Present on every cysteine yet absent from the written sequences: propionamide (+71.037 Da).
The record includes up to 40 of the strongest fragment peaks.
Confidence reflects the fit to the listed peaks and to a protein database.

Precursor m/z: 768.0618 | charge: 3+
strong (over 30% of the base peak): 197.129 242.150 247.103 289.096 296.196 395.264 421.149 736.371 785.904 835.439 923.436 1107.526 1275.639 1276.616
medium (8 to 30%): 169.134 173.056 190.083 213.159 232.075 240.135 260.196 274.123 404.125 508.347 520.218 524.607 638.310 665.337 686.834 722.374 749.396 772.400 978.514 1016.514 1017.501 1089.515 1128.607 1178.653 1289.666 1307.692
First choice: LQAEGHLCPSPAPVVVIVCGGN 0.99
PTMs: only the fixed ones | Elemental formula: C100H164N28O30S2 | Calculated monoisotopic mass: 2301.1610 Da | Precursor mass error: +1.1 ppm | Share of listed intensity explained: 71% | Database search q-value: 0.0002 | Taxon: Bos taurus | Termini: one end was not made by the enzyme | Order not fixed by the main ion series: L1-Q2, A3-L7, P9-S10, P11-A12, G21-N22
Fragment ions:
169.13 → int PV-CO
173.06 → y2-NH3
190.08 → y2
197.13 → int PV
213.16 → int VI
232.08 → int CG
242.15 → b2
247.10 → y3
274.12 → int VC
289.10 → int CGG
296.20 → int PVV
395.26 → int PVVV
404.13 → y4-NH3
421.15 → y4
508.35 → int PVVVI
520.22 → y5
638.31 → b12++
686.83 → b13++
736.37 → b14++
749.40 → b7
785.90 → b15++
835.44 → b16++
923.44 → b8
1089.52 → b10-H2O
1107.53 → b10

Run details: Sampled organism(s): Bos taurus. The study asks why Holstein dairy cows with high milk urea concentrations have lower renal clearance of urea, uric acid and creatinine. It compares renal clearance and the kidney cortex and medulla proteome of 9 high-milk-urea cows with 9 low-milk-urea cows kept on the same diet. Sample conditions: strain: German Holstein; material: kidney cortex and medulla; medium: total mixed ration, 15% crude protein. The proteins underwent trypsin digestion. The mass spectrometer used for acquisition was Q Exactive HF.